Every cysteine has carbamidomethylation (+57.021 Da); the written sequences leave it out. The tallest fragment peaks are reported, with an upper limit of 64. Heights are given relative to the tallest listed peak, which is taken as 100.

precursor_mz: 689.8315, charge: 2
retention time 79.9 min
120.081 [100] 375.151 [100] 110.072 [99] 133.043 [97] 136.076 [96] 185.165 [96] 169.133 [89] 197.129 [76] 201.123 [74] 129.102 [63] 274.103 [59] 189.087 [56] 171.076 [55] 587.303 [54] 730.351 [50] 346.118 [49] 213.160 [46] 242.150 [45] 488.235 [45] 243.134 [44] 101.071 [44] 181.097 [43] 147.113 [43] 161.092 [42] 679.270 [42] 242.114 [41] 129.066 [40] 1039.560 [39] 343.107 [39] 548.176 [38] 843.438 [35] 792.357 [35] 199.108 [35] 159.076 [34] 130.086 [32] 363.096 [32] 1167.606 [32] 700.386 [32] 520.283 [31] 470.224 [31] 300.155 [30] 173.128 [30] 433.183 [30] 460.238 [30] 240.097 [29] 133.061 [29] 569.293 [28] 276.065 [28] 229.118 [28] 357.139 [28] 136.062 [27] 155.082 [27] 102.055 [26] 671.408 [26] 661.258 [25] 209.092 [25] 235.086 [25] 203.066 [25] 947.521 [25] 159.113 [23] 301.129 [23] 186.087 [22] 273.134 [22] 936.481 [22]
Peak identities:
679.270: y6
792.357: y7
189.087: b2
375.151: b4
488.235: b5
587.303: b6
700.386: b7
242.150: y2-H2O
243.134: y2-NH3
300.155: y3-NH3
661.258: y6-H2O
171.076: b2-H2O
242.114: b3-H2O
357.139: b4-H2O
470.224: b5-H2O
569.293: b6-H2O
161.092: a2
460.238: a5
274.103: internal SAD
346.118: internal CGQ
363.096: internal SDC
101.071: immonium Q
133.043: immonium C(cam)
Peptide candidates: {"TSADIVISDCGQL": "strong, 90%"}
Modified residues: only the fixed ones
Chemical formula: C56H95N15O23S
Calculated mass: 1377.6446 Da
Precursor mass error: +2.8 ppm
Bonds covered: 5 of 12
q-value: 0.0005
Measured neutral mass: 1377.648 Da

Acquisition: Sample organism: Brugia malayi. Conditions of this sample: material: microfilariae; time: microfilariae; treatment: PNGase F deglycosylation in 18O water; extract: total tryptic peptides (no enrichment). For digestion, trypsin was used. Spectra were recorded on Q Exactive using HCD fragmentation.